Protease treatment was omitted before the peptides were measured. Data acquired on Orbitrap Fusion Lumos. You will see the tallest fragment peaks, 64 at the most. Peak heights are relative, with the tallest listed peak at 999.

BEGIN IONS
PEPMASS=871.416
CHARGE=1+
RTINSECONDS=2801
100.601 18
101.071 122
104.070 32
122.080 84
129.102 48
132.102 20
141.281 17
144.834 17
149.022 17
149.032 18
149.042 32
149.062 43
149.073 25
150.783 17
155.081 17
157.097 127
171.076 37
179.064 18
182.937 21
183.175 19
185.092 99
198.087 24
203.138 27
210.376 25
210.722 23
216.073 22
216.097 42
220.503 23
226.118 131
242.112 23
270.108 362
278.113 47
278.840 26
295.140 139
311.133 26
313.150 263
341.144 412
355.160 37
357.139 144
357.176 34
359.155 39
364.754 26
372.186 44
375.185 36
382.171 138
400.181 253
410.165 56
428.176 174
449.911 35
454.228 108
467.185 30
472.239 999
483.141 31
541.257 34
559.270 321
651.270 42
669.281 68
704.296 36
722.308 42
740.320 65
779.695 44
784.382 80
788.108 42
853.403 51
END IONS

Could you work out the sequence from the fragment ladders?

For the precursor at m/z 871.416 in charge state 1+, the neutral mass is 870.409 Da.

Beginning at water plus a proton (19.018), read the y ions from the C-terminus:
y1 132.102: +113.084 = L/I
y2 203.138: +71.036 = A
y4 375.185: +172.047 = a gap consistent with D + G
y5 472.239: +97.054 = P
y6 559.270: +87.031 = S
y8 784.382: +225.112 = a gap consistent with P + Q
Beyond the last y ion, up to the whole peptide (MH+): 87.03 = S

b series | from N-terminus | start H+ (1.007):
b2 185.092: +184.085 = a gap consistent with P + S
b3 313.150: +128.058 = Q
b4 400.181: +87.031 = S
b(n) 669.281: +269.100 = a stretch of undetermined residues
b(n) 740.320: +71.039 = A
From the final b ion to the whole peptide (MH+ minus water): 113.09 = L/I

The complement of y 784.382 lies 97.05 from b 185.092: P

So far the sequence reads SPQSP<gap 172.047>AL, with masses in place of the unread parts. Each L may be isoleucine.

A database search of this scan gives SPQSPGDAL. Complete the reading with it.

GD accounts for the 172.047 gap (calc. 172.048).
The whole peptide comes to 870.408 Da, against 870.409 measured.

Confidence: 99%
Marked peaks: 101.071 is imm Q; 132.102 is y1; 155.081 is PG internal; 157.097 is a2; 185.092 is b2; 198.087 is QS-H2O internal; 203.138 is y2; 216.097 is QS internal; 226.118 is PQ internal; 242.112 is SPG internal; 270.108 is PGD internal; 313.150 is b3; 341.144 is PGDA internal; 357.139 is SPGD internal; 357.176 is y4-H2O; 372.186 is a4; 375.185 is y4; 382.171 is b4-H2O; 400.181 is b4; 454.228 is y5-H2O; 472.239 is y5; 541.257 is y6-H2O; 559.270 is y6; 651.270 is b7-H2O; 669.281 is b7; 722.308 is b8-H2O; 740.320 is b8; 784.382 is y8; 853.403 is prec-H2O